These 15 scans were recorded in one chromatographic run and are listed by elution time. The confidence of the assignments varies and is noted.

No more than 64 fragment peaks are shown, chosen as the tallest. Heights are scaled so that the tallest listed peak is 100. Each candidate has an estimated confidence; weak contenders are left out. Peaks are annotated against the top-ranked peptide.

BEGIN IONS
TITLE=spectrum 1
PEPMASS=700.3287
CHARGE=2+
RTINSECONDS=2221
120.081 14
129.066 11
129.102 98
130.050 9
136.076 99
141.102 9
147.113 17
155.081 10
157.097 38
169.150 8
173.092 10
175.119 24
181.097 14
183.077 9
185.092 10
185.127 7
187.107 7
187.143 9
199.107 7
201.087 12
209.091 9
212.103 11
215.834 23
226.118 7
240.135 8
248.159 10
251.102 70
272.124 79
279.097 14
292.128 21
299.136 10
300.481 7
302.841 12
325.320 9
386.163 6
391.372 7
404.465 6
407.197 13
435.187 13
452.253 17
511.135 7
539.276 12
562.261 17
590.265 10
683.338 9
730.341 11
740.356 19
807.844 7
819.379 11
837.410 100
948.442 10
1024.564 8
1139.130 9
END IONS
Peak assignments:
- 120.081: imm. F
- 129.102: a2
- 136.076: imm. Y
- 147.113: y1
- 155.081: internal PG
- 157.097: b2
- 212.103: internal PGG
- 226.118: internal QP
- 248.159: y2
- 251.102: internal DY-CO
- 272.124: b3
- 279.097: internal DY
- 292.128: internal YQ
- 299.136: internal PGGS
- 435.187: b4
- 452.253: y4
- 683.338: y7
- 740.356: y8
- 837.410: y9
- 948.442: y10-NH3
Leading candidate: GVDYQPGGSSGFTK
Confidence in the match: very high
Also possible: n/a
Chemical formula: C61H90N16O22
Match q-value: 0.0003
Measured neutral mass: 1398.643 Da
Cleavage: one end was not made by the enzyme

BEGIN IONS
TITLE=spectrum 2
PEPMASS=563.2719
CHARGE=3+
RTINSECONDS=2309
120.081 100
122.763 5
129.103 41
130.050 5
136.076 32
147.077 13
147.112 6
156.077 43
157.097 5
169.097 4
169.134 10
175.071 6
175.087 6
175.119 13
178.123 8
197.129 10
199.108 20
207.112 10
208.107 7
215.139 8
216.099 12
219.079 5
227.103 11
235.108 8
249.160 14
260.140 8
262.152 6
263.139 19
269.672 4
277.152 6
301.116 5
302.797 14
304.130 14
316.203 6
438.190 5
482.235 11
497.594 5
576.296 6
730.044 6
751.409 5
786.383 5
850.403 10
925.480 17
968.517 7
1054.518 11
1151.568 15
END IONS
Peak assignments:
- 120.081: imm. F
- 147.077: a2
- 156.077: y1
- 175.071: b2
- 199.108: internal PE-CO
- 207.112: internal SF-CO
- 216.099: internal SQ
- 227.103: internal PE
- 235.108: internal SF
- 304.130: b3-H2O
- 482.235: y5
- 576.296: y11 2+
- 751.409: y7
- 925.480: y9
- 1054.518: y10
- 1151.568: y11
Leading candidate: SSFSQPESSLRPGTAH
Confidence in the match: high
Also possible: n/a
Chemical formula: C71H110N22O26
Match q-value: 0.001
Measured neutral mass: 1686.794 Da
Cleavage: one end was not made by the enzyme

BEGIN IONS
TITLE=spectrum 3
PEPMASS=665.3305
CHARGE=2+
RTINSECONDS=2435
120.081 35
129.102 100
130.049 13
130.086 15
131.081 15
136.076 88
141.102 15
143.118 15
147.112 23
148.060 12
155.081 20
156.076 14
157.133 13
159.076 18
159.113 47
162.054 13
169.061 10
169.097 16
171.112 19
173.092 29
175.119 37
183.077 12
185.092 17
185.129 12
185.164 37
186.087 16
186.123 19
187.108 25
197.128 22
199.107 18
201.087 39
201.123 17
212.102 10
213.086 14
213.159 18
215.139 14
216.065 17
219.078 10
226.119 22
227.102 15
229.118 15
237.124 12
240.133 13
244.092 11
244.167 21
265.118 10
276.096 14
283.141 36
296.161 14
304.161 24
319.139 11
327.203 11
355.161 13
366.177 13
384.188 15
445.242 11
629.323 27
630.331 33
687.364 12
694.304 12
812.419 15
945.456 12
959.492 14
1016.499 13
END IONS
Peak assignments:
- 129.102: y1-H2O
- 130.086: y1-NH3
- 147.112: y1
- 173.092: a2
- 183.077: b2-H2O
- 201.087: b2
- 244.167: y2
- 296.161: b3-H2O
- 445.242: y4
- 687.364: y6
- 945.456: y8
- 1016.499: y9
Leading candidate: EALAEELESNPK
Confidence in the match: very high
Also possible: n/a
Chemical formula: C56H92N14O23
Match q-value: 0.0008
Measured neutral mass: 1328.646 Da
Cleavage: one end was not made by the enzyme

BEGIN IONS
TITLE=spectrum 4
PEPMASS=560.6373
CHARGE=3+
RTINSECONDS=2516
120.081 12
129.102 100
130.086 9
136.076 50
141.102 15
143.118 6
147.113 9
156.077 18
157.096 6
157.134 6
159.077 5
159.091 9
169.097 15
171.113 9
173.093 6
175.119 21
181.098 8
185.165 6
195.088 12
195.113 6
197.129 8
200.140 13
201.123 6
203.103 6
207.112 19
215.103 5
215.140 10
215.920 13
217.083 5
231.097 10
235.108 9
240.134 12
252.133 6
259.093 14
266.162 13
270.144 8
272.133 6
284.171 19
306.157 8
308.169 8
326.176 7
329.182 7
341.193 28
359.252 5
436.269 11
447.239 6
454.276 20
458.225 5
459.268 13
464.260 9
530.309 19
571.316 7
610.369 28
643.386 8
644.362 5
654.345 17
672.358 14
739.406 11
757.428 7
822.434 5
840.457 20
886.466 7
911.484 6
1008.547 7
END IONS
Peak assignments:
- 129.102: y1-H2O
- 130.086: y1-NH3
- 147.113: y1
- 200.140: b2
- 252.133: internal TPA-H2O
- 266.162: y2-H2O
- 270.144: internal TPA
- 284.171: y2
- 329.182: b3
- 341.193: y3
- 436.269: y4-H2O
- 447.239: y9-H2O 2+
- 454.276: y4
- 458.225: b4
- 571.316: b5
- 610.369: y6
- 644.362: a6
- 654.345: b6-H2O
- 672.358: b6
- 739.406: y7
- 822.434: b8-H2O
- 840.457: b8
- 911.484: y9
- 1008.547: y10
Leading candidate: AKEEITPATEGVLGHK
Confidence in the match: very high
Also possible: n/a
Chemical formula: C73H122N20O25
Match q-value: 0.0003
Measured neutral mass: 1678.890 Da
Cleavage: one end was not made by the enzyme

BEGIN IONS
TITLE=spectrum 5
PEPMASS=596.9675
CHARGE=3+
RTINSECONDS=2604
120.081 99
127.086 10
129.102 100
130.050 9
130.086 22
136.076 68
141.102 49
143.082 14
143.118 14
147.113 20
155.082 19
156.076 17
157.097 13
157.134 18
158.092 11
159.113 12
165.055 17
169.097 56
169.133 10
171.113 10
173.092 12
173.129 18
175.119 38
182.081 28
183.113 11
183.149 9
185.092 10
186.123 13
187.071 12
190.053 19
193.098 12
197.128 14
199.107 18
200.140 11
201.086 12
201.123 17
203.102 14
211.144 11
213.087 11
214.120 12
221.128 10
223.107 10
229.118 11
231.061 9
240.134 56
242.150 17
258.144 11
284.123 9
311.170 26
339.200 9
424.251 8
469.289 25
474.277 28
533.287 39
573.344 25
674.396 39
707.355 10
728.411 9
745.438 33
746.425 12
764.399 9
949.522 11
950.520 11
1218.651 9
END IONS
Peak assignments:
- 120.081: imm. F
- 129.102: y1-H2O
- 130.086: y1-NH3
- 141.102: a2
- 147.113: y1
- 169.097: b2
- 186.123: y2-H2O
- 214.120: internal AAA
- 240.134: b3
- 258.144: internal TVG
- 311.170: b4
- 474.277: y5
- 573.344: y6
- 674.396: y7
- 728.411: y8-NH3
- 745.438: y8
- 949.522: y10
- 950.520: y10 isotope
Leading candidate: APAAAIDDDGFATVGRGGK
Confidence in the match: very high
Also possible: n/a
Chemical formula: C76H121N23O27
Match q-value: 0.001
Measured neutral mass: 1787.881 Da
Cleavage: one end was not made by the enzyme

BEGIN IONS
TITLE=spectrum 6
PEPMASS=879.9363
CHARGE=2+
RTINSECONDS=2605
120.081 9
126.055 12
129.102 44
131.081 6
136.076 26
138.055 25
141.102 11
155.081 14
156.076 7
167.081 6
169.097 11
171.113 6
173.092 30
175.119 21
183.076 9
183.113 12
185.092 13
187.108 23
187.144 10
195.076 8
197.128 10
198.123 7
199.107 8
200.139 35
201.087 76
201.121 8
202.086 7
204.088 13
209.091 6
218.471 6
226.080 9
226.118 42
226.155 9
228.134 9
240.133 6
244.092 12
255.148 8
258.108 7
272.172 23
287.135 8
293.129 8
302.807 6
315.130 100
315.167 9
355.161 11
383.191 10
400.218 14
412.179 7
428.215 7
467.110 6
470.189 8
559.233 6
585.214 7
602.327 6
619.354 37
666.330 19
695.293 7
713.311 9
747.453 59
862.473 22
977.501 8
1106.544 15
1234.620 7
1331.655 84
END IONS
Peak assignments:
- 120.081: imm. F
- 173.092: a2
- 175.119: y1
- 183.076: b2-H2O
- 183.113: internal TV-H2O
- 198.123: internal PQ-CO
- 200.139: internal NI-CO
- 201.087: b2
- 201.121: internal TV
- 226.080: internal EN-H2O
- 226.118: internal PQ
- 226.155: internal KP
- 228.134: internal NI
- 244.092: internal EN
- 258.108: internal QE
- 287.135: a3
- 315.130: b3
- 355.161: internal PQE
- 400.218: a4
- 428.215: b4
- 470.189: internal PQED
- 585.214: internal PQEDD
- 602.327: y5-NH3
- 619.354: y5
- 666.330: y11 2+
- 713.311: internal PQEDDK
- 747.453: y6
- 862.473: y7
- 977.501: y8
- 1106.544: y9
- 1234.620: y10
- 1331.655: y11
Leading candidate: AENIPQEDDKPFTVR
Confidence in the match: very high
Also possible: n/a
Chemical formula: C76H119N21O27
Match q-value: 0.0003
Measured neutral mass: 1757.858 Da
Cleavage: one end was not made by the enzyme

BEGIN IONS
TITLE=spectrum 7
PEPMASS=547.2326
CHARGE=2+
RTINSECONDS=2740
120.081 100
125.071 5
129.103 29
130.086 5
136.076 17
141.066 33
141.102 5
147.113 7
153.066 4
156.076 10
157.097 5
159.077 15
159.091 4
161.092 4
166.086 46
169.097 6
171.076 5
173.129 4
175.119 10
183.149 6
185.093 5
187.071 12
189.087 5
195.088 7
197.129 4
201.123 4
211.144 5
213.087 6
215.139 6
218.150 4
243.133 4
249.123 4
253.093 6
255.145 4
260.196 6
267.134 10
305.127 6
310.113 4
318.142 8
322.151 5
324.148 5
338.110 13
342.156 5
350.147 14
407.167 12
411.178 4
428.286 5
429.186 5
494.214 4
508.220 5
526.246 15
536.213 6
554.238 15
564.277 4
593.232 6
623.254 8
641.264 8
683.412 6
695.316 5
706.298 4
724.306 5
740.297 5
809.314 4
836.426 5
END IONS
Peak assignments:
- 120.081: imm. F
- 159.077: a2
- 166.086: y1
- 187.071: b2
- 249.123: y2-H2O
- 267.134: y2
- 310.113: internal DHG
- 342.156: internal HGF
- 350.147: internal PDH
- 407.167: internal PDHG
- 429.186: internal HGFS
- 536.213: b5
- 554.238: internal PDHGF
- 593.232: b6
- 641.264: internal PDHGFS
- 695.316: y6
- 740.297: b7
- 809.314: b8-H2O
Leading candidate: ADPDHGFSTF
Confidence in the match: very high
Also possible: n/a
Chemical formula: C49H64N12O17
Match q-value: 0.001
Measured neutral mass: 1092.451 Da
Cleavage: one end was not made by the enzyme

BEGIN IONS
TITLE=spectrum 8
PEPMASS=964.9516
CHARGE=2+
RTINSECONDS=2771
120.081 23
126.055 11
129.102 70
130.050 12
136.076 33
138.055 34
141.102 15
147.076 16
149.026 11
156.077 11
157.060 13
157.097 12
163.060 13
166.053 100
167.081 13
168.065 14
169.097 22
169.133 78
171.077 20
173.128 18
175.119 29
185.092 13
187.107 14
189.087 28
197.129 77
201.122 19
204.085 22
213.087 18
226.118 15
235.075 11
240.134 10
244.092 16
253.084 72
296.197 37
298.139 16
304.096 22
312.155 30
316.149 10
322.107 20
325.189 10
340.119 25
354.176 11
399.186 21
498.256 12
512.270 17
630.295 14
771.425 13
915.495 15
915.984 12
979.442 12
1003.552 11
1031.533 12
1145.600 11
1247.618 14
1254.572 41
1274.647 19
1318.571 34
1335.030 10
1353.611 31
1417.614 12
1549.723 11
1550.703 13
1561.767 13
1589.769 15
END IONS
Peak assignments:
- 136.076: imm. Y
- 166.053: y1
- 173.128: a2
- 189.087: y2-CH4SO
- 201.122: b2
- 235.075: y2-H2O
- 244.092: internal GGE
- 253.084: y2
- 296.197: internal PVV
- 298.139: b3-H2O
- 312.155: internal DPV
- 316.149: b3
- 322.107: y3-H2O
- 340.119: y3
- 399.186: internal SDPV
- 512.270: b5
- 1247.618: b11
- 1318.571: y12
- 1417.614: y13
- 1589.769: b15
Leading candidate: ISDPVVSYRETVGGESSM[Oxidation]
Confidence in the match: high
Also possible: n/a
Chemical formula: C80H129N21O32S
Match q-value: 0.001
Measured neutral mass: 1927.889 Da
Cleavage: one end was not made by the enzyme

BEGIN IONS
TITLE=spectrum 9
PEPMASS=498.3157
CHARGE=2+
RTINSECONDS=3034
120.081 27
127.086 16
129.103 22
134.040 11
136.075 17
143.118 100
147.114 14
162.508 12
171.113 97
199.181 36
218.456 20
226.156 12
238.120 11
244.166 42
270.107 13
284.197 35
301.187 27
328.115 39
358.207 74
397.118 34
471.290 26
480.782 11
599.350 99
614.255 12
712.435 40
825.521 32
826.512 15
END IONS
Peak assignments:
- 129.103: y1-H2O
- 143.118: a2
- 147.114: y1
- 171.113: b2
- 226.156: y2-H2O
- 244.166: y2
- 284.197: b3
- 301.187: y3
- 358.207: y4
- 471.290: y5
- 599.350: y7
- 712.435: y8
- 825.521: y9
Leading candidate: AVLLGAIGGPK
Confidence in the match: very high
Also possible: n/a
Chemical formula: C46H82N12O12
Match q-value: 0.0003
Measured neutral mass: 994.617 Da
Cleavage: one end was not made by the enzyme

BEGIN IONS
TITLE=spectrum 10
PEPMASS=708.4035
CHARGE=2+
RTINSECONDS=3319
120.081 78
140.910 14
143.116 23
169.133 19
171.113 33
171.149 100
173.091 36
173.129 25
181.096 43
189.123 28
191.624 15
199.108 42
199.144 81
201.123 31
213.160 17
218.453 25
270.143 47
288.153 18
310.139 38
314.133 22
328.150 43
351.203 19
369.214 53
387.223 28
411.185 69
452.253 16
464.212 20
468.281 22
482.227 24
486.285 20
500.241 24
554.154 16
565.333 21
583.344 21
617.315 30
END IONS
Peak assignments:
- 171.113: y2-H2O
- 171.149: a2
- 189.123: y2
- 199.144: b2
- 270.143: internal VST-H2O
- 288.153: internal VST
- 310.139: internal PTE-H2O
- 328.150: internal PTE
- 369.214: b4-H2O
- 387.223: b4
- 468.281: b5-H2O
- 617.315: y6
Leading candidate: VVSTVVTLPTETAV
Confidence in the match: high
Also possible: n/a
Chemical formula: C63H110N14O22
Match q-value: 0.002
Source protein: DUF1996 domain-containing protein (AFUA_5G02950, Q4WEG7)
Measured neutral mass: 1414.792 Da
Cleavage: one end was not made by the enzyme

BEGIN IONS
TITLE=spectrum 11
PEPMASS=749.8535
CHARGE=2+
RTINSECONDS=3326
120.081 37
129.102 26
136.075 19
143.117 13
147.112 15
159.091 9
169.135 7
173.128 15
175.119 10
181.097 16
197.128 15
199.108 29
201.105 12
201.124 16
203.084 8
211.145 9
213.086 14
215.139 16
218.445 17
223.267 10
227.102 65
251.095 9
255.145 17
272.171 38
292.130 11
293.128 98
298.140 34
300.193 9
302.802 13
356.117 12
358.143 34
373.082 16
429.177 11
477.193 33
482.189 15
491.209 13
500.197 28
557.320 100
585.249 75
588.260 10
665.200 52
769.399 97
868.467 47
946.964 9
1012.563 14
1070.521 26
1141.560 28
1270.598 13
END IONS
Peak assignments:
- 159.091: imm. W
- 175.119: y1
- 201.105: a2
- 255.145: y2-NH3
- 272.171: y2
- 298.140: internal PEA
- 358.143: b3
- 429.177: b4
- 500.197: internal PEASD
- 557.320: y4
- 769.399: y6
- 868.467: y7
- 1070.521: y9
- 1141.560: y10
- 1270.598: y11
Leading candidate: MPEASDVPDWVPR
Confidence in the match: very high
Also possible: n/a
Chemical formula: C66H99N17O21S
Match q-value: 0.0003
Measured neutral mass: 1497.692 Da
Cleavage: one end was not made by the enzyme

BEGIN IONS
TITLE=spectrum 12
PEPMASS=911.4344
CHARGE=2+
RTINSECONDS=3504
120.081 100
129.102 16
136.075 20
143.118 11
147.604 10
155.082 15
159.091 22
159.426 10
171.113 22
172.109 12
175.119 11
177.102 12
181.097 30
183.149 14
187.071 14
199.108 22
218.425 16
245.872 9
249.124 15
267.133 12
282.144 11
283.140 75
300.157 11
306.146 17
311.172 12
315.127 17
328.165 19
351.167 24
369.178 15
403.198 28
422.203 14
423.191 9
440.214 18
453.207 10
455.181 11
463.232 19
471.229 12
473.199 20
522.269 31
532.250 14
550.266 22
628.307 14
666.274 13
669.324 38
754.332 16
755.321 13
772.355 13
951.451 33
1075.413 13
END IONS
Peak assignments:
- 120.081: imm. F
- 187.071: b2
- 249.124: y2-H2O
- 267.133: y2
- 282.144: b3-H2O
- 283.140: internal PGQ
- 300.157: b3
- 306.146: y3-H2O
- 315.127: internal AEN
- 369.178: b4-H2O
- 403.198: internal PTFG
- 440.214: b5-H2O
- 453.207: y4-H2O
- 471.229: y4
- 550.266: internal PTFGF
- 628.307: internal PGQPTF
- 669.324: y6
- 754.332: b8-H2O
- 755.321: b8-NH3
- 772.355: b8
- 951.451: y9
Leading candidate: EGLSAENAVPGQPTFGFT
Confidence in the match: high
Also possible: n/a
Chemical formula: C81H120N20O28
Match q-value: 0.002
Measured neutral mass: 1820.854 Da
Cleavage: one end was not made by the enzyme

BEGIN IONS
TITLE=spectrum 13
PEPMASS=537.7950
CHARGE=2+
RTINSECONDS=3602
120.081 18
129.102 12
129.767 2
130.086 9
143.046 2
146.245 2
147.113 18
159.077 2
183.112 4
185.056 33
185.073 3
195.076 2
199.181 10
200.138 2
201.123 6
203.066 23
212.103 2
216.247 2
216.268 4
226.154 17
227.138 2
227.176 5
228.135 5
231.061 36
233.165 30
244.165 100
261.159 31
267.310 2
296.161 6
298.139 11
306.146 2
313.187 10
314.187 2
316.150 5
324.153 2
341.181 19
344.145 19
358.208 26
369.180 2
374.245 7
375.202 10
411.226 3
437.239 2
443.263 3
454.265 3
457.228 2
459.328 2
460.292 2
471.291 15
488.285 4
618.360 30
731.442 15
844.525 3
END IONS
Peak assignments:
- 129.102: y1-H2O
- 130.086: y1-NH3
- 147.113: y1
- 203.066: a2
- 231.061: b2
- 316.150: a3
- 344.145: b3
- 457.228: b4
- 618.360: y5
- 731.442: y6
- 844.525: y7
Leading candidate: DDLLVQMIK
Confidence in the match: high
Also possible: n/a
Chemical formula: C47H83N11O15S
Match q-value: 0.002
Measured neutral mass: 1073.575 Da
Cleavage: one end was not made by the enzyme

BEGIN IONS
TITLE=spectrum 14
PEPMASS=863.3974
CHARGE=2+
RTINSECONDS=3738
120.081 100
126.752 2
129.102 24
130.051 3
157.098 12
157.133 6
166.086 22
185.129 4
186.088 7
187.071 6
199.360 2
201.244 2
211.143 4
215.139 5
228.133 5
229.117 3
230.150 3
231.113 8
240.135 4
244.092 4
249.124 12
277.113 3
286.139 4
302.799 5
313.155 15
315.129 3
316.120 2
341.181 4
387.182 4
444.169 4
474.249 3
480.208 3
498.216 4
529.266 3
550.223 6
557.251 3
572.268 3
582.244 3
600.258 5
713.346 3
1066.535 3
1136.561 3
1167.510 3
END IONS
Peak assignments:
- 120.081: imm. F
- 129.102: a2
- 157.098: b2
- 157.133: internal IA-CO
- 166.086: y1
- 185.129: internal IA
- 186.088: internal AN
- 187.071: internal GE
- 228.133: b3
- 229.117: internal VE
- 244.092: internal NE
- 286.139: internal GVE
- 313.155: y2
- 315.129: internal ANE
- 572.268: a7
- 600.258: b7
- 713.346: b8
Leading candidate: GVAGGEEIANETGVEFF
Confidence in the match: moderate
Also possible: n/a
Measured neutral mass: 1724.780 Da

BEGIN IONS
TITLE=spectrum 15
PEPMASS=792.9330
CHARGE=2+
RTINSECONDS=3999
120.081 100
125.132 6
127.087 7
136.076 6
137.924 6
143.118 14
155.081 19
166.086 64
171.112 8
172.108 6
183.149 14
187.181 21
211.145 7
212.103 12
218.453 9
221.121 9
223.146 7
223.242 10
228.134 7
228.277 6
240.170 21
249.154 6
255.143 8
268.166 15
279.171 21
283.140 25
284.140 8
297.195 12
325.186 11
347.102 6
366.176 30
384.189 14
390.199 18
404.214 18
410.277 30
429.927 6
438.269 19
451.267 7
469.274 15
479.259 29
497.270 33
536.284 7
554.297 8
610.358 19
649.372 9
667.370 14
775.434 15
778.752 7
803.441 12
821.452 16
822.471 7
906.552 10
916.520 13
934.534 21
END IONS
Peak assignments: no assignments
Leading candidate: no peptide assigned
Measured neutral mass: 1583.851 Da

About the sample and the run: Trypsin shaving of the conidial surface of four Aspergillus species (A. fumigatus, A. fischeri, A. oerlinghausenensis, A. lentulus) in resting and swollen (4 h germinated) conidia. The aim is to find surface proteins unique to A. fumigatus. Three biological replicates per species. The sample: material: conidial surface peptides (trypsin shaving); medium: potato dextrose agar. The sample was digested using trypsin. The peptides were measured on Q Exactive HF.